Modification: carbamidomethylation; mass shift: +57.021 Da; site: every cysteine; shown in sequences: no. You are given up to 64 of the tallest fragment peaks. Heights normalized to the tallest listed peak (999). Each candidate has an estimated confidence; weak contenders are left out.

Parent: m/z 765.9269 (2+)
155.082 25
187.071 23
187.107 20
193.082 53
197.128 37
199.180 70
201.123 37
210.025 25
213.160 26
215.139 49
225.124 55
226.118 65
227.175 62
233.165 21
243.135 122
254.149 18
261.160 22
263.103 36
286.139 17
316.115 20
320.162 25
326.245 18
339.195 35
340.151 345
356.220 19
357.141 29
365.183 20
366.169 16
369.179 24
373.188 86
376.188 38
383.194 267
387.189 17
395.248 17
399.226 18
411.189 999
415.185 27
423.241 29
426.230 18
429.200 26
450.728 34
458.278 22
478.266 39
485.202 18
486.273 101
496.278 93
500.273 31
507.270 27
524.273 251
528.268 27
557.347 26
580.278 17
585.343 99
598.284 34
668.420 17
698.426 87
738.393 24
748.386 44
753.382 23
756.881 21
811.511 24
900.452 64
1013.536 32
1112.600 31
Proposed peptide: IEEGVPQFLVLISS
Confidence: 0.99
Modifications: none
Mass error: +3.4 ppm
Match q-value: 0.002
Protein: Collagen alpha-3(VI) chain (COL6A3, P12111)
Location: 1332-1345
Taxon: Homo sapiens
Observed mass: 1529.839 Da
Cleavage: one end was not made by the enzyme
Ion assignments:
155.082 25 ?
187.071 23 ?
187.107 20 ?
193.082 53 y2
197.128 37 ?
199.180 70 ?
201.123 37 ?
210.025 25 ?
213.160 26 ?
215.139 49 a2
225.124 55 b2-H2O
226.118 65 ?
227.175 62 ?
233.165 21 ?
243.135 122 b2
254.149 18 internal GVP
261.160 22 ?
263.103 36 ?
286.139 17 internal EGV
316.115 20 internal EEG
320.162 25 ?
326.245 18 internal LVL
339.195 35 ?
340.151 345 ?
356.220 19 ?
357.141 29 ?
365.183 20 ?
366.169 16 ?
369.179 24 ?
373.188 86 internal PQF
376.188 38 ?
383.194 267 internal EGVP
387.189 17 ?
395.248 17 ?
399.226 18 ?
411.189 999 b4-H2O
415.185 27 internal EEGV
423.241 29 ?
426.230 18 ?
429.200 26 b4
450.728 34 ?
458.278 22 ?
478.266 39 ?
485.202 18 ?
486.273 101 internal PQFL
496.278 93 ?
500.273 31 a5
507.270 27 ?
524.273 251 ?
528.268 27 b5
557.347 26 ?
580.278 17 ?
585.343 99 internal PQFLV
598.284 34 ?
668.420 17 ?
698.426 87 internal PQFLVL
738.393 24 ?
748.386 44 ?
753.382 23 b7
756.881 21 ?
811.511 24 ?
900.452 64 b8
1013.536 32 b9
1112.600 31 b10

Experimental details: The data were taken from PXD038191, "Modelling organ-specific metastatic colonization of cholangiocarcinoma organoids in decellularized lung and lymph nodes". The analysed material came from Homo sapiens. Conditions of this sample: material: decellularized lung tissue. Protein digestion was performed with trypsin. Which instrument and fragmentation? Orbitrap Fusion Lumos and HCD.